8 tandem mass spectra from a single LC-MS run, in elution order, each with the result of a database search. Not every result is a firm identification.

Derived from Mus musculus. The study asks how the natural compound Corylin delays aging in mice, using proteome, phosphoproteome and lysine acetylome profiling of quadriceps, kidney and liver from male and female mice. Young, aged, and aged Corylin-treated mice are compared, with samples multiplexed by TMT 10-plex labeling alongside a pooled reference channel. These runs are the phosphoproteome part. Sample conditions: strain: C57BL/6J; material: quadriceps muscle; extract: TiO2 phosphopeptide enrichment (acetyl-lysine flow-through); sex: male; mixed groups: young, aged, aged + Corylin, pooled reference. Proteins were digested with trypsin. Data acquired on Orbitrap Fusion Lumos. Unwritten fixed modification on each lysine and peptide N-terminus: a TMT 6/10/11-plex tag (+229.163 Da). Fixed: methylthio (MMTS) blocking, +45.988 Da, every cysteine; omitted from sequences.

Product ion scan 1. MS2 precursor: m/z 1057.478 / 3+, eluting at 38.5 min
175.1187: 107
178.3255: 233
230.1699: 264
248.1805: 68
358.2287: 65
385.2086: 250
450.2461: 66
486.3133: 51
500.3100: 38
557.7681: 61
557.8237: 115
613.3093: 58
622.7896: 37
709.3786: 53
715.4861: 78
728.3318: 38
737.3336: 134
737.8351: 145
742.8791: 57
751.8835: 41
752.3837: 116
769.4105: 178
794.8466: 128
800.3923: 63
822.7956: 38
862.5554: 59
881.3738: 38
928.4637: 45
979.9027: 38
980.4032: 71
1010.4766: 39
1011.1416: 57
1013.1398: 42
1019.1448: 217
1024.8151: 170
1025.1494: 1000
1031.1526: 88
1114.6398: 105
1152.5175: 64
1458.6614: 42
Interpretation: QKFHDS[Phospho]EGDDTEETEDYRQFR
Confidence: 99%
Chemical formula: C126[13C]8H199N34[15N]2O51P | Protein's organism: Mus musculus
Fragment annotation: y1 at 175.1187, y3 at 450.2461, y5 at 769.4105, y5++ at 385.2086, y8++ at 557.7681, y11++ at 737.3336, y12++ at 794.8466, b1 at 358.2287, b2 at 715.4861, b3 at 862.5554, b4++ at 500.3100, b5 at 1114.6398, b5++ at 557.8237, y5-NH3 at 752.3837, y11-H2O++ at 728.3318, y16-H3PO4++ at 979.9027, b9-H3PO4++ at 742.8791, b10-H3PO4++ at 800.3923, b16-H3PO4++ at 1152.5175, precursor-H3PO4+++ at 1024.8151, whole tag at 230.1699, y11++ iso1 at 737.8351, y16-H3PO4++ iso1 at 980.4032

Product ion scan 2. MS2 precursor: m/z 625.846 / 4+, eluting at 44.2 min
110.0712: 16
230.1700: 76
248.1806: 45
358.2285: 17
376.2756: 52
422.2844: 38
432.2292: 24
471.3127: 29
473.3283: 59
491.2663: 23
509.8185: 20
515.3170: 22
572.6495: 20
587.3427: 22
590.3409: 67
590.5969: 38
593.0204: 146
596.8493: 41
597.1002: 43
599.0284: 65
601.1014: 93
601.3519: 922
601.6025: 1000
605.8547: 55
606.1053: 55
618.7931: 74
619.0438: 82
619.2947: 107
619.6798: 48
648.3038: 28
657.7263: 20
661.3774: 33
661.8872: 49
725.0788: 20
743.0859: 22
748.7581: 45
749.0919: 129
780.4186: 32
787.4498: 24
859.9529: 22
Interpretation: SDSELVSKS[Phospho]ADRLTPK
Confidence: 45%
Other possibilities: SDSELVS[Phospho]KSADRLTPK (40%); something unlisted (15%)
Same sequence; the site is what is uncertain.
Protein's organism: Mus musculus
Fragment annotation (top candidate): y1 at 376.2756, y2 at 473.3283, y5++ at 422.2844, y7++ at 515.3170, y13+++ at 661.3774, b2 at 432.2292, b4 at 648.3038, b11-H3PO4++ at 780.4186, a3 at 491.2663, precursor-H3PO4++++ at 601.3519, whole tag at 230.1700, precursor-H3PO4++++ iso1 at 601.6025

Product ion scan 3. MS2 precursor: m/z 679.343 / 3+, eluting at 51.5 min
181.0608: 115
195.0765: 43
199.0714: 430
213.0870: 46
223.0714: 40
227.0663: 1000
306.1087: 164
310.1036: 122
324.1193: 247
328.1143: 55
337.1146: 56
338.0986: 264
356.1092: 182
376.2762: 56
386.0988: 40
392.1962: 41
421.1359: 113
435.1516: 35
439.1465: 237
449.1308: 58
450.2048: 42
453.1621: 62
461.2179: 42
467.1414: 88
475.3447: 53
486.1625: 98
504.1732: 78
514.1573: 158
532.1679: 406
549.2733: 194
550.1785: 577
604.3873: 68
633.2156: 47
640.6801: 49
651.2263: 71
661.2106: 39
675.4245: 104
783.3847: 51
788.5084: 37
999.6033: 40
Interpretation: CAVPHSS[Phospho]PNLAEVK
Confidence: 65%
Other possibilities: CAVPHS[Phospho]SPNLAEVK (25%)
Same sequence; the site is what is uncertain.
Protein's organism: Mus musculus
Fragment annotation (top candidate): y1 at 376.2762, y2 at 475.3447, y3 at 604.3873, y4 at 675.4245, y5 at 788.5084, y7 at 999.6033, b2 at 450.2048, b3 at 549.2733, b5 at 783.3847, b5++ at 392.1962

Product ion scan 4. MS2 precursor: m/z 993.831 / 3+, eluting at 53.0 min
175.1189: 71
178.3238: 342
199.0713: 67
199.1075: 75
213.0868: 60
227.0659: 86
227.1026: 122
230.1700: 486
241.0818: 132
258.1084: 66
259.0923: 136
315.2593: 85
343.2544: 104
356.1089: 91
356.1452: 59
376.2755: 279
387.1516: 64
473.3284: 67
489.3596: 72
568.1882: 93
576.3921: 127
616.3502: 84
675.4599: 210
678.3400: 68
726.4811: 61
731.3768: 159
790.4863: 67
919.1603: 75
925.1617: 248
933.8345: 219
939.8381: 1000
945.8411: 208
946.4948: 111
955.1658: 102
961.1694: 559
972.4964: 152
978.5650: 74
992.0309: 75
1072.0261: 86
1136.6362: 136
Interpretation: ITGDDS[Phospho]M[Oxidation]RTSQLNVGTSTDVSLK
Confidence: 40%
Other possibilities: ITGDDSM[Oxidation]RTS[Phospho]QLNVGTSTDVSLK (30%); ITGDDSM[Oxidation]RT[Phospho]SQLNVGTSTDVSLK (15%)
Same sequence; the site is what is uncertain.
Protein's organism: Mus musculus
Fragment annotation (top candidate): y1 at 376.2755, y2 at 489.3596, y3 at 576.3921, y4 at 675.4599, y5 at 790.4863, y7 at 978.5650, y9 at 1136.6362, b1 at 343.2544, b4 at 616.3502, b5 at 731.3768, a1 at 315.2593, a3 at 473.3284, precursor-H3PO4+++ at 961.1694, precursor-CH4SO+++ at 972.4964, whole tag at 230.1700

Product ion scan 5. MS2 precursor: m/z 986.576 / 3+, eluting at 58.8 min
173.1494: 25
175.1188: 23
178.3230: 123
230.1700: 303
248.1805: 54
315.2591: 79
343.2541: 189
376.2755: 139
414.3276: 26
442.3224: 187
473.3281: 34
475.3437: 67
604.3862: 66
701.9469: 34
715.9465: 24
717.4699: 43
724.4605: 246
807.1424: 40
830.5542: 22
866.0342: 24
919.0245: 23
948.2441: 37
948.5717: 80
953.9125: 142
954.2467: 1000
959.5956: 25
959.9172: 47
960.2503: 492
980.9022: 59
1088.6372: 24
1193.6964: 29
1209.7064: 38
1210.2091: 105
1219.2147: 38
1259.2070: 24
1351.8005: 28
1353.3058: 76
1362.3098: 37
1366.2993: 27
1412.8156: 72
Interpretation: IVPQKPSRT[Phospho]PVQEEIIEVK
Confidence: 85%
Other possibilities: IVPQKPS[Phospho]RTPVQEEIIEVK (15%)
Same sequence; the site is what is uncertain.
Chemical formula: C122[13C]12H229N29[15N]3O39P | Protein's organism: Mus musculus
Fragment annotation (top candidate): y1 at 376.2755, y2 at 475.3437, y3 at 604.3862, y4 at 717.4699, y5 at 830.5542, y6 at 959.5956, y7 at 1088.6372, y10 at 1412.8156, b1 at 343.2541, b2 at 442.3224, y17-H3PO4++ at 1209.7064, b9-H3PO4++ at 724.4605, a1 at 315.2591, a2 at 414.3276, precursor-H3PO4+++ at 953.9125, precursor-NH3+++ at 980.9022, whole tag at 230.1700, y17-H3PO4++ iso1 at 1210.2091

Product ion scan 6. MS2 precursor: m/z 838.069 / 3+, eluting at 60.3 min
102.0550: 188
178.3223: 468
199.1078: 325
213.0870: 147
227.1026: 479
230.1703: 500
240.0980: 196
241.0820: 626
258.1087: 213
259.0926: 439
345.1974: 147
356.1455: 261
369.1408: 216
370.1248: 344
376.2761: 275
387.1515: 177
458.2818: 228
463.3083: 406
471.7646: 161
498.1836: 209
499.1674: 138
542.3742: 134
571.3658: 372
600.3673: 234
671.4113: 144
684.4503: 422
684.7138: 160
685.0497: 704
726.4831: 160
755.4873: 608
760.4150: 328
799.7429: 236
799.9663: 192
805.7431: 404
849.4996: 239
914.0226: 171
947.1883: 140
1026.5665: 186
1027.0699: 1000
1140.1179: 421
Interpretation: DIILAPESCEGS[Phospho]PSSAHSK
Confidence: 65%
Other possibilities: DIILAPES[Phospho]CEGSPSSAHSK (30%)
Same sequence; the site is what is uncertain.
Fragment annotation (top candidate): y1 at 376.2761, y2 at 463.3083, y3 at 600.3673, y4 at 671.4113, y7++ at 471.7646, b1 at 345.1974, b2 at 458.2818, b3 at 571.3658, b4 at 684.4503, b5 at 755.4873, Imm-E at 102.0550, whole tag at 230.1703

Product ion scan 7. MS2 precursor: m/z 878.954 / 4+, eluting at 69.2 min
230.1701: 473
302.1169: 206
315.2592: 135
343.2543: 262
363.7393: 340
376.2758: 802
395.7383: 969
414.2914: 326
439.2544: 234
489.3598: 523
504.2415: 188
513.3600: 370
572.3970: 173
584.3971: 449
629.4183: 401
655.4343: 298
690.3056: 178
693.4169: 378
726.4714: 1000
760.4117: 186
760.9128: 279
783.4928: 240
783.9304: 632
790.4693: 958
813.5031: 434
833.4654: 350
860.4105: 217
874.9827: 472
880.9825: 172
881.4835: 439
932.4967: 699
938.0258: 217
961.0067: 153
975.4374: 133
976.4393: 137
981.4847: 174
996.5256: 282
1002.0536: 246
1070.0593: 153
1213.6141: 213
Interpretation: IAVAAQNCYKVT[Phospho]NGAFTGEISPGM[Oxidation]IK
Confidence: 50%
Other possibilities: IAVAAQNCYKVTNGAFTGEIS[Phospho]PGM[Oxidation]IK (30%); IAVAAQNCYKVTNGAFT[Phospho]GEISPGM[Oxidation]IK (15%)
Same sequence; the site is what is uncertain.
Protein's organism: Mus musculus
Fragment annotation (top candidate): y1 at 376.2758, y2 at 489.3598, y4 at 693.4169, y5 at 790.4693, y5++ at 395.7383, y6++ at 439.2544, b1 at 343.2543, b2 at 414.2914, b3 at 513.3600, b4 at 584.3971, b5 at 655.4343, b6 at 783.4928, b10++ at 783.9304, b11++ at 833.4654, y3-CH4SO at 572.3970, y4-CH4SO at 629.4183, y5-CH4SO at 726.4714, y5-CH4SO++ at 363.7393, y6-CH4SO at 813.5031, b12-H3PO4++ at 874.9827, a1 at 315.2592, internal PGM[Oxidation] at 302.1169, whole tag at 230.1701

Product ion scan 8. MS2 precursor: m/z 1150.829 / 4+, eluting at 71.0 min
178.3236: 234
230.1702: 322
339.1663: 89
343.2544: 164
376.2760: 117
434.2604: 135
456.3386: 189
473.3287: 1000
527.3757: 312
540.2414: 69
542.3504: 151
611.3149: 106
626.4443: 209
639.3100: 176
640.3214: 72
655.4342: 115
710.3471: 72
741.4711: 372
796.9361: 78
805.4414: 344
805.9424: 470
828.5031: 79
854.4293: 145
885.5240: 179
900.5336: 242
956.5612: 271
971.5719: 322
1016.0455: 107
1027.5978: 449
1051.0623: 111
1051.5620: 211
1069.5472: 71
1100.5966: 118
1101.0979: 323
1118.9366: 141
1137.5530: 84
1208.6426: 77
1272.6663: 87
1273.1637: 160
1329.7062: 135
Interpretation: LLAVDSGAAPSDDKGSSAVTNELCSPPGSSNVAGTSLS[Phospho]PK
Confidence: 90%
Chemical formula: C182[13C]12H323N47[15N]3O71PS2 | Protein's organism: Mus musculus
Fragment annotation: y1 at 376.2760, y2 at 473.3287, y3 at 640.3214, y8 at 1069.5472, y15++ at 854.4293, b1 at 343.2544, b2 at 456.3386, b3 at 527.3757, b4 at 626.4443, b5 at 741.4711, b6 at 828.5031, b7 at 885.5240, b8 at 956.5612, b9 at 1027.5978, b18++ at 1051.0623, b19++ at 1100.5966, b22++ at 1272.6663, y3-H3PO4 at 542.3504, y4-H3PO4 at 655.4342, y7-H3PO4 at 900.5336, y8-H3PO4 at 971.5719, y15-H3PO4++ at 805.4414, internal SPPG at 339.1663, internal PPGSSN at 540.2414, whole tag at 230.1702, y15-H3PO4++ iso1 at 805.9424, b18++ iso1 at 1051.5620, b22++ iso1 at 1273.1637